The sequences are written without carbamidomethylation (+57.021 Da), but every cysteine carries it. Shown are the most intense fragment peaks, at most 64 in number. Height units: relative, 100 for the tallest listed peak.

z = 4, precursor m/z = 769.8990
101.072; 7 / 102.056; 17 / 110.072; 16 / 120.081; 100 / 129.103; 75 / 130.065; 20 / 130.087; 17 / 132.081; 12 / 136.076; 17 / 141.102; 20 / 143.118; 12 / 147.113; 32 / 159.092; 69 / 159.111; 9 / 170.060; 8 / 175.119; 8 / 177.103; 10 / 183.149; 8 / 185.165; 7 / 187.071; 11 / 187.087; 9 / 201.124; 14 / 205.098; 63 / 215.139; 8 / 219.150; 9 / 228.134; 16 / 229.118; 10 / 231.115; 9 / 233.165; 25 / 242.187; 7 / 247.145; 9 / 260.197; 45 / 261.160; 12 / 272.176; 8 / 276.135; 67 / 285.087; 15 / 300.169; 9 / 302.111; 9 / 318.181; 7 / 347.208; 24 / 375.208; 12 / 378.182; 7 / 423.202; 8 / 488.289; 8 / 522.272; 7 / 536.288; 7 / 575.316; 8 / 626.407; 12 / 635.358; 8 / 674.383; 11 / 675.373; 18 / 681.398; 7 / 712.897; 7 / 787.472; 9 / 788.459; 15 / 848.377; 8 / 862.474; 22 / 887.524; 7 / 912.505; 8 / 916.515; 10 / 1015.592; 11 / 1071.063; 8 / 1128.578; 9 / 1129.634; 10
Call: FGAVFLWDSGSSVGEITGHNKVINSVDIK 0.99
PTMs: none | Chemical formula: C139H214N36O43 | Theoretical neutral mass: 3075.5665 Da | Precursor mass error: +0.1 ppm | Share of listed intensity explained: 71% | Source protein: WD repeat-containing protein 1 (WDR1, O75083) | Protein positions: 127-155 | Species: Homo sapiens | Measured neutral mass: 3075.567 Da | Order not fixed by the main ion series: F1-G2, V4-F5, S9-V13, G14-I16, T17-K21, N24-D27
Interpreted peaks:
101.072; 7 <?> / 102.056; 17 <imm E> / 110.072; 16 <imm H> / 120.081; 100 <imm F> / 129.103; 75 <y1-H2O+> / 130.065; 20 <?> / 130.087; 17 <y1-NH3+> / 132.081; 12 <?> / 136.076; 17 <?> / 141.102; 20 <?> / 143.118; 12 <?> / 147.113; 32 <y1+> / 159.092; 69 <imm W> / 159.111; 9 <?> / 170.060; 8 <?> / 175.119; 8 <?> / 177.103; 10 <a2+> / 183.149; 8 <?> / 185.165; 7 <?> / 187.071; 11 <internal-GE> / 187.087; 9 <b2-H2O+> / 201.124; 14 <internal-DI-CO> / 205.098; 63 <b2+> / 215.139; 8 <internal-IT> / 219.150; 9 <internal-VF-CO> / 228.134; 16 <internal-IN> / 229.118; 10 <internal-DI> / 231.115; 9 <?> / 233.165; 25 <internal-FL-CO> / 242.187; 7 <?> / 247.145; 9 <internal-VF> / 260.197; 45 <y2+> / 261.160; 12 <internal-FL> / 272.176; 8 <internal-LW-CO> / 276.135; 67 <b3+> / 285.087; 15 <?> / 300.169; 9 <internal-LW> / 302.111; 9 <?> / 318.181; 7 <internal-AVF> / 347.208; 24 <?> / 375.208; 12 <?> / 378.182; 7 <?> / 423.202; 8 <?> / 488.289; 8 <?> / 522.272; 7 <b5+> / 536.288; 7 <?> / 575.316; 8 <y16+++> / 626.407; 12 <?> / 635.358; 8 <b6+> / 674.383; 11 <?> / 675.373; 18 <y6+> / 681.398; 7 <?> / 712.897; 7 <y13++> / 787.472; 9 <?> / 788.459; 15 <y7+> / 848.377; 8 <?> / 862.474; 22 <y16++> / 887.524; 7 <y8+> / 912.505; 8 <?> / 916.515; 10 <?> / 1015.592; 11 <?> / 1071.063; 8 <y21++> / 1128.578; 9 <y22++> / 1129.634; 10 <?>
Probably co-isolated: KLVWVPSDKSGFEPASLKEEVGEEAIVELVENGKK/5 at m/z 769.01, with 242.187 is b2+ | 626.407 is b5+ | 674.383 is y6+ | 787.472 is y7+ | 916.515 is y8+

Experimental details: This sample is of Homo sapiens origin. Conditions of this sample: material: peripheral blood mononuclear cells; treatment: inflammatory stimulation plus dexamethasone; extract: nuclear proteins; method: Q Exactive LC-MS/MS. Digestion was done with trypsin. Frag. method: HCD.